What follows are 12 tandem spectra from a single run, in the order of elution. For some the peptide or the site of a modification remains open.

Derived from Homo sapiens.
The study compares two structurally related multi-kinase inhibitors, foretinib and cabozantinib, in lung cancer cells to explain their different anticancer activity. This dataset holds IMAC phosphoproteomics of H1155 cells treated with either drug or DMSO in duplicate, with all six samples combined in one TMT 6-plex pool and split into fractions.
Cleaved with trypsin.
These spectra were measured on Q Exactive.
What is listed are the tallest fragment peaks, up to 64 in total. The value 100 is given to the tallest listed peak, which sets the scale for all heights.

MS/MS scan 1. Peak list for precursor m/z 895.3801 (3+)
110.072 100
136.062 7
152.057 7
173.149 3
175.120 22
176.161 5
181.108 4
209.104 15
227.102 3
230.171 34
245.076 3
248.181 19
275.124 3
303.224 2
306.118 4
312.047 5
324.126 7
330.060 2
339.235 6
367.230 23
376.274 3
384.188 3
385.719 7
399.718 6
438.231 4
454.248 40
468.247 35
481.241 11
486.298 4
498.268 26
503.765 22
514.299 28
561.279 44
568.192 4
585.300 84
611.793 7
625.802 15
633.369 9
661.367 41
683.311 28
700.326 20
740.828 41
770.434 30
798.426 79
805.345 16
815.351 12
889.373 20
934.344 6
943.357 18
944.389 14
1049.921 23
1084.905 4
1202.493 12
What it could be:
  [TMT6plex]-HFFHHADEDDEEEDDSPPER isolated at M+2: 0.99
Bond coverage: 17 of 19; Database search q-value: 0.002
Explained peaks: 175.120: y1 | 498.268: y4 | 585.300: y5 | 700.326: y6 | 815.351: y7 | 944.389: y8 | 1202.493: y10 | 367.230: b1 | 514.299: b2 | 661.367: b3 | 798.426: b4 | 399.718: b4^2 | 468.247: b5^2 | 503.765: b6^2 | 561.279: b7^2 | 625.802: b8^2 | 683.311: b9^2 | 740.828: b10^2 | 805.345: b11^2 | 384.188: y3-NH3 | 481.241: y4-NH3 | 934.344: y16-NH3^2 | 339.235: a1 | 486.298: a2 | 633.369: a3 | 770.434: a4 | 181.108: internal HA-CO | 209.104: internal HA | 227.102: internal PE | 245.076: internal DE | 275.124: internal HH | 110.072: immonium H | 230.171: cleaved tag

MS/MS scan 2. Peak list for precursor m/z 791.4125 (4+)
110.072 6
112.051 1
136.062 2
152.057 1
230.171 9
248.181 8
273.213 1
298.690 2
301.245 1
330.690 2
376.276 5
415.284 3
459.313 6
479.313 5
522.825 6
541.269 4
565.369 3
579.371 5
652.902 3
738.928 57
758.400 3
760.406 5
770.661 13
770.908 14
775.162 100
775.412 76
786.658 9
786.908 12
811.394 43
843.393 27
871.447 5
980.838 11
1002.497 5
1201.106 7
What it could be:
  [TMT6plex]-LK[TMT6plex]EQSIFGDHRDEEEETHM[Oxidation]K[TMT6plex] isolated at M+1: 0.90
Bond coverage: 9 of 19; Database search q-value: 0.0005
Explained peaks: 376.276: y1 | 330.690: y3^2 | 843.393: y11^2 | 415.284: b3^2 | 479.313: b4^2 | 522.825: b5^2 | 579.371: b6^2 | 652.902: b7^2 | 738.928: b9^2 | 1201.106: b16^2 | 459.313: y2-CH4SO | 298.690: y3-CH4SO^2 | 811.394: y11-CH4SO^2 | 775.162: parent-CH4SO^4 | 786.658: parent-H2O^4 | 786.908: parent-NH3^4 | 110.072: immonium H | 230.171: cleaved tag | 775.412: parent-CH4SO^4 M+1

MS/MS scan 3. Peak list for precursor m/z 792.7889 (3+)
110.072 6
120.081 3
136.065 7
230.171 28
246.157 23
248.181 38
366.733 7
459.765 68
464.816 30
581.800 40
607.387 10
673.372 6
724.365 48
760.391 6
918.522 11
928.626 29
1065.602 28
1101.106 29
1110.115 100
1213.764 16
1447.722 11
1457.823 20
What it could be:
  [TMT6plex]-LK[TMT6plex]LDGLDEDGEK[TMT6plex]EAR isolated at M+1: 0.85
Bond coverage: 5 of 14; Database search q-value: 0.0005
Explained peaks: 246.157: y2 | 366.733: y4^2 | 918.522: y6 | 459.765: y6^2 | 581.800: y8^2 | 1447.722: y11 | 724.365: y11^2 | 928.626: b4 | 464.816: b4^2 | 1213.764: b7 | 607.387: b7^2 | 1457.823: b9 | 1065.602: b13^2 | 673.372: internal GEK[TMT6plex]E | 230.171: cleaved tag

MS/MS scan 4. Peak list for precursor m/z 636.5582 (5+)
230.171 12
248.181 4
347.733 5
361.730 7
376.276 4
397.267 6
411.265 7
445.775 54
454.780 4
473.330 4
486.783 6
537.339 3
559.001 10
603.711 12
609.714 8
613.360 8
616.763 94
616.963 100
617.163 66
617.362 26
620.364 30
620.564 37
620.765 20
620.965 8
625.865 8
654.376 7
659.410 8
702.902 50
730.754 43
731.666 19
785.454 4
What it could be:
  [TMT6plex]-RPAPAVS[Phospho]PGSWK[TMT6plex]PGPPGSPRPWK[TMT6plex] isolated at M+2: 0.85
Bond coverage: 7 of 22
Explained peaks: 376.276: y1 | 659.410: y3 | 625.865: y9^2 | 654.376: y10^2 | 702.902: y11^2 | 361.730: b5^2 | 411.265: b6^2 | 537.339: b3-NH3 | 445.775: b7-H3PO4^2 | 785.454: internal PGSWK[TMT6plex] | 230.171: cleaved tag

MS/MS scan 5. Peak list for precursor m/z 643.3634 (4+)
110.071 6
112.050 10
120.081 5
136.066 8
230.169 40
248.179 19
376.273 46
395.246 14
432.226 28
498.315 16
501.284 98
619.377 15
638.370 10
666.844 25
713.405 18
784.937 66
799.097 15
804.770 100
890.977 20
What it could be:
  [TMT6plex]-SDK[TMT6plex]PDMAEIEK[TMT6plex]FDK[TMT6plex] isolated at M+1: 0.99
Bond coverage: 7 of 13; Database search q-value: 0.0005
Explained peaks: 376.273: y1 | 638.370: y3 | 498.315: y4^2 | 619.377: y6^2 | 784.937: y9^2 | 890.977: y11^2 | 713.405: y12^3 | 432.226: b2 | 395.246: b3^2 | 501.284: b5^2 | 666.844: b8^2 | 120.081: immonium F | 230.169: cleaved tag

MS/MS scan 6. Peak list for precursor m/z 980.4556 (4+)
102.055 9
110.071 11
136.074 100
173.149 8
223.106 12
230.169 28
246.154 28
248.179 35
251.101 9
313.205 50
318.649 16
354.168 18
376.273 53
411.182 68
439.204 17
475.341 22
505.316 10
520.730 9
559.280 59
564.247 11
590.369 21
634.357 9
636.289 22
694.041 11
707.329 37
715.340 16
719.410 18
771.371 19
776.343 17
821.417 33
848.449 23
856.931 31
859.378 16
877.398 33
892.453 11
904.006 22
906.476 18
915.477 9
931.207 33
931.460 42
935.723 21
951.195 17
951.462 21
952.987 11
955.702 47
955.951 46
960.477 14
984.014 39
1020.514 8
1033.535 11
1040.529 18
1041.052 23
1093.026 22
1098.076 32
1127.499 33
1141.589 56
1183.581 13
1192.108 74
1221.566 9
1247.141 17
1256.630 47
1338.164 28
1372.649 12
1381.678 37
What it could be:
  [TMT6plex]-T[Phospho]PQASTYSYETSDLC[Carbamidomethyl]YTAEK[TMT6plex]K[TMT6plex]S[Phospho]PSEAR isolated at M+1: 0.85
  [TMT6plex]-T[Phospho]PQASTYSYETSDLC[Carbamidomethyl]YT[Phospho]AEK[TMT6plex]K[TMT6plex]SPSEAR isolated at M+1: 0.10
Bond coverage: 6 of 26
Explained peaks for the leading candidate: 246.154: y2 | 559.280: y5 | 952.987: y12^2 | 411.182: b1 | 636.289: b3 | 707.329: b4 | 223.106: y4-NH3^2 | 904.006: y12-H3PO4^2 | 984.014: y13-H3PO4^2 | 1098.076: y15-H3PO4^2 | 1141.589: y16-H3PO4^2 | 1192.108: y17-H3PO4^2 | 1256.630: y18-H3PO4^2 | 1338.164: y19-H3PO4^2 | 1381.678: y20-H3PO4^2 | 776.343: b5-H2O | 877.398: b6-H2O | 1127.499: b8-H2O | 955.702: parent-H3PO4^4 | 251.101: internal YS | 102.055: immonium E | 136.074: immonium Y | 230.169: cleaved tag | 955.951: parent-H3PO4^4 M+1

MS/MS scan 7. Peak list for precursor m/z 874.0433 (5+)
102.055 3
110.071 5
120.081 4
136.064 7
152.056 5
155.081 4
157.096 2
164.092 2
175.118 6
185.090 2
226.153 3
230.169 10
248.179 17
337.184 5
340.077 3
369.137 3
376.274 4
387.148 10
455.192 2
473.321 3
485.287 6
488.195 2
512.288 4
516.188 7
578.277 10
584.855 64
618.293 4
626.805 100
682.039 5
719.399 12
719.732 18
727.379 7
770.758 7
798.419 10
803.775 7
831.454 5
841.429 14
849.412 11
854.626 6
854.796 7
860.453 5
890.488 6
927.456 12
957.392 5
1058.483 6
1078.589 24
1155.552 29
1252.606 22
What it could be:
  [TMT6plex]-NS[Phospho]PVTK[TMT6plex]TPPRDLPTIPGVTSPSSDEPPMEASQSHLR isolated at M+2: 0.55
  [TMT6plex]-NSPVTK[TMT6plex]T[Phospho]PPRDLPTIPGVTSPSSDEPPMEASQSHLR isolated at M+2: 0.25
Explained peaks for the leading candidate: 175.118: y1 | 512.288: y4 | 727.379: y6 | 798.419: y7 | 927.456: y8 | 1058.483: y9 | 1155.552: y10 | 578.277: y10^2 | 1252.606: y11 | 626.805: y11^2 | 1078.589: b15^2 | 719.399: b15^3 | 770.758: b17^3 | 803.775: b18^3 | 618.293: y11-NH3^2 | 584.855: b7-H3PO4^2 | 155.081: internal PG | 157.096: internal GV | 185.090: internal SP | 387.148: internal PSSD | 455.192: internal EPPM | 516.188: internal PSSDE | 102.055: immonium E | 110.071: immonium H | 230.169: cleaved tag | 719.732: b15^3 M+1

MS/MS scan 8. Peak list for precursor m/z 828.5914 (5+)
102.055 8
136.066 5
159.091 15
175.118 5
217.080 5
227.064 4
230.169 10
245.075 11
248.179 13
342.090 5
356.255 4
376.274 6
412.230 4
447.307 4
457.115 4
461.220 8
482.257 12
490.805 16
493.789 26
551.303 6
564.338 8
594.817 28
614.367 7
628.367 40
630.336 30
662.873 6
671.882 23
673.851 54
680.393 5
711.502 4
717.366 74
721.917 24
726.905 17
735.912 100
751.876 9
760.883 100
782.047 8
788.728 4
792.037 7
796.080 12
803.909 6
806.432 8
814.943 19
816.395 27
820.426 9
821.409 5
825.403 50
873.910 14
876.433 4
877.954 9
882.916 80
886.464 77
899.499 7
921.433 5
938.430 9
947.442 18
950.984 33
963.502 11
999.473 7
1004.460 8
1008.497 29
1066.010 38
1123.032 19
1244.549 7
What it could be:
  [TMT6plex]-VLLRPGDFQSQWDEDDNEDESSSASDVMSHK[TMT6plex]R isolated at M+1: 0.95
Bond coverage: 21 of 31; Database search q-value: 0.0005
Explained peaks: 175.118: y1 | 493.789: y6^2 | 551.303: y7^2 | 594.817: y8^2 | 630.336: y9^2 | 673.851: y10^2 | 717.366: y11^2 | 760.883: y12^2 | 825.403: y13^2 | 882.916: y14^2 | 947.442: y15^2 | 1004.460: y16^2 | 711.502: b4 | 356.255: b4^2 | 490.805: b7^2 | 564.338: b8^2 | 628.367: b9^2 | 671.882: b10^2 | 735.912: b11^2 | 886.464: b13^2 | 950.984: b14^2 | 1008.497: b15^2 | 1066.010: b16^2 | 1123.032: b17^2 | 751.876: y12-H2O^2 | 816.395: y13-H2O^2 | 873.910: y14-H2O^2 | 938.430: y15-H2O^2 | 662.873: b10-H2O^2 | 726.905: b11-H2O^2 | 877.954: b13-NH3^2 | 217.080: internal ES | 227.064: internal DE-H2O | 245.075: internal DE | 102.055: immonium E | 159.091: immonium W | 230.169: cleaved tag

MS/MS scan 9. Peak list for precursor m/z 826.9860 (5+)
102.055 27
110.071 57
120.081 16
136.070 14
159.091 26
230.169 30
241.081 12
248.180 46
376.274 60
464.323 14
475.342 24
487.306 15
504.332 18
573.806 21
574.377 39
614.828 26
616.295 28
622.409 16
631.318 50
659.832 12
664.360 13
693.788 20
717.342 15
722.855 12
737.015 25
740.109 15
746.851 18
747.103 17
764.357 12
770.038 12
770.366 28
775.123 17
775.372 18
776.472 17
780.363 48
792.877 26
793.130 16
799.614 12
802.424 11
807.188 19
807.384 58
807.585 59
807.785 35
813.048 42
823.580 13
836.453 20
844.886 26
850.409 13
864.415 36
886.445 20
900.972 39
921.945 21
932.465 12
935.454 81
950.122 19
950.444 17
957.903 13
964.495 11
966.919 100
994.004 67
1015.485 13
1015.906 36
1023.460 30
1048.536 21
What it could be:
  [TMT6plex]-ERIQQFDDGGS[Phospho]DEEDIWEEK[TMT6plex]HIAFTPESQR isolated at M+1: 0.98
Bond coverage: 12 of 29; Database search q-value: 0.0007
Explained peaks: 616.295: y5 | 717.342: y6 | 864.415: y7 | 935.454: y8 | 1048.536: y9 | 836.453: y12^2 | 900.972: y13^2 | 994.004: y14^2 | 573.806: b7^2 | 631.318: b8^2 | 659.832: b9^2 | 1015.906: b15^2 | 722.855: b11-H3PO4^2 | 780.363: b12-H3PO4^2 | 844.886: b13-H3PO4^2 | 966.919: b15-H3PO4^2 | 1023.460: b16-H3PO4^2 | 807.188: parent-H3PO4^5 | 487.306: internal EK[TMT6plex] | 802.424: internal WEEK[TMT6plex] | 102.055: immonium E | 110.071: immonium H | 120.081: immonium F | 159.091: immonium W | 230.169: cleaved tag | 807.384: parent-H3PO4^5 M+1 | 807.585: parent-H3PO4^5 M+2 | 807.785: parent-H3PO4^5 M+3

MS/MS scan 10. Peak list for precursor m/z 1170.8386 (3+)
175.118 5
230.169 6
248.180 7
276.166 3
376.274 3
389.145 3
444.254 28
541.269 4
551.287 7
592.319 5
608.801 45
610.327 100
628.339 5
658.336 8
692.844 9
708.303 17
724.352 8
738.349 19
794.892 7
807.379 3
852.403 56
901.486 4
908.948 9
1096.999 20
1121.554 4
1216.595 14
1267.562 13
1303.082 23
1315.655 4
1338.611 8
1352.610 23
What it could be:
  [TMT6plex]-GREETVAEDVC[Carbamidomethyl]IDLTC[Carbamidomethyl]DSGS[Phospho]QAVPS[Phospho]PATR isolated at M+1: 0.55
  [TMT6plex]-GREETVAEDVC[Carbamidomethyl]IDLTC[Carbamidomethyl]DS[Phospho]GSQAVPS[Phospho]PATR isolated at M+1: 0.40
Explained peaks for the leading candidate: 175.118: y1 | 276.166: y2 | 444.254: y4 | 708.303: y6 | 807.379: y7 | 901.486: b6 | 551.287: b8^2 | 1216.595: b9 | 608.801: b9^2 | 1315.655: b10 | 658.336: b10^2 | 738.349: b11^2 | 794.892: b12^2 | 852.403: b13^2 | 908.948: b14^2 | 1096.999: b17^2 | 610.327: y6-H3PO4 | 1267.562: b21-H3PO4^2 | 1303.082: b22-H3PO4^2 | 1352.610: b23-H3PO4^2 | 389.145: internal C[Carbamidomethyl]ID | 230.169: cleaved tag

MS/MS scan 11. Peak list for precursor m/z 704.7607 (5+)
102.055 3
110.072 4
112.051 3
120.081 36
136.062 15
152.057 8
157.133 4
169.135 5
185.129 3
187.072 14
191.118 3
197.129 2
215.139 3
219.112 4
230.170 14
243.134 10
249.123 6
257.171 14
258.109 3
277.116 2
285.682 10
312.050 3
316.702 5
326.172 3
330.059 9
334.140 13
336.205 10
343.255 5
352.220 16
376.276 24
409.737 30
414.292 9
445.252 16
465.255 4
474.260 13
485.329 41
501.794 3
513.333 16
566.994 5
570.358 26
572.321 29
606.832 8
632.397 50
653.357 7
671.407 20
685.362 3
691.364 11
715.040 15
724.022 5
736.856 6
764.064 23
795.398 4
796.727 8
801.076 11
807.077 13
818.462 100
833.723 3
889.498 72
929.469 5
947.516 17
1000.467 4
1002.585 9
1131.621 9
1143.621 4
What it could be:
  [TMT6plex]-LAAFADALEFADEEK[TMT6plex]ES[Phospho]PVEFTGHK[TMT6plex] isolated at M+1: 0.99
Bond coverage: 16 of 24; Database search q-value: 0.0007
Explained peaks: 376.276: y1 | 513.333: y2 | 257.171: y2^2 | 570.358: y3 | 285.682: y3^2 | 671.407: y4 | 336.205: y4^2 | 409.737: y5^2 | 947.516: y6 | 474.260: y6^2 | 572.321: y8^2 | 724.022: y14^3 | 796.727: y16^3 | 343.255: b1 | 414.292: b2 | 485.329: b3 | 632.397: b4 | 818.462: b6 | 889.498: b7 | 1002.585: b8 | 1131.621: b9 | 465.255: y6-H2O^2 | 606.832: y9-H3PO4^2 | 157.133: internal AL-CO | 169.135: internal PV-CO | 185.129: internal AL | 187.072: internal AD | 191.118: internal AF-CO | 197.129: internal PV | 215.139: internal LE-CO | 219.112: internal AF | 243.134: internal LE | 249.123: internal FT | 258.109: internal ADA | 277.116: internal EF | 326.172: internal PVE | 334.140: internal FAD | 102.055: immonium E | 110.072: immonium H | 120.081: immonium F | 230.170: cleaved tag

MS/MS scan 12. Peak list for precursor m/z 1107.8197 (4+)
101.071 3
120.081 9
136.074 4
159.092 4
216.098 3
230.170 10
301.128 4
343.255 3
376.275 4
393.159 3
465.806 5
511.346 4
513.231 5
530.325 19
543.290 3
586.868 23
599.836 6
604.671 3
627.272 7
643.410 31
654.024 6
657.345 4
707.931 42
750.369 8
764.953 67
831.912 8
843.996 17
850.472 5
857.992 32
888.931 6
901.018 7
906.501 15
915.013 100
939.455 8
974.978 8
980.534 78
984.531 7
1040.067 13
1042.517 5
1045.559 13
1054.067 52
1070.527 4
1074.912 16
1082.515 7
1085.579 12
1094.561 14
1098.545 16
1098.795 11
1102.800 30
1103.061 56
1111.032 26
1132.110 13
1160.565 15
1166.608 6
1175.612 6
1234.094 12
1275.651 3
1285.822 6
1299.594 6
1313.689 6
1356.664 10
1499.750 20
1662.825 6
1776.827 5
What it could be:
  [TMT6plex]-LTK[TMT6plex]EEILENWNMFVGSQATNYGEDLTK[TMT6plex]NHDEL isolated at M+2: 0.99
Bond coverage: 24 of 31; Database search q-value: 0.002
Explained peaks: 513.231: y4 | 627.272: y5 | 984.531: y6 | 1085.579: y7 | 543.290: y7^2 | 599.836: y8^2 | 1313.689: y9 | 657.345: y9^2 | 1499.750: y11 | 1662.825: y12 | 831.912: y12^2 | 888.931: y13^2 | 939.455: y14^2 | 974.978: y15^2 | 1082.515: y17^2 | 1111.032: y18^2 | 1160.565: y19^2 | 1234.094: y20^2 | 343.255: b1 | 465.806: b4^2 | 530.325: b5^2 | 586.868: b6^2 | 1285.822: b7 | 643.410: b7^2 | 707.931: b8^2 | 764.953: b9^2 | 857.992: b10^2 | 915.013: b11^2 | 980.534: b12^2 | 1054.067: b13^2 | 1132.110: b15^2 | 906.501: b11-NH3^2 | 1045.559: b13-NH3^2 | 1103.061: parent-NH3^4 | 216.098: internal SQ | 301.128: internal NW | 393.159: internal NMF | 101.071: immonium Q | 120.081: immonium F | 136.074: immonium Y | 159.092: immonium W | 230.170: cleaved tag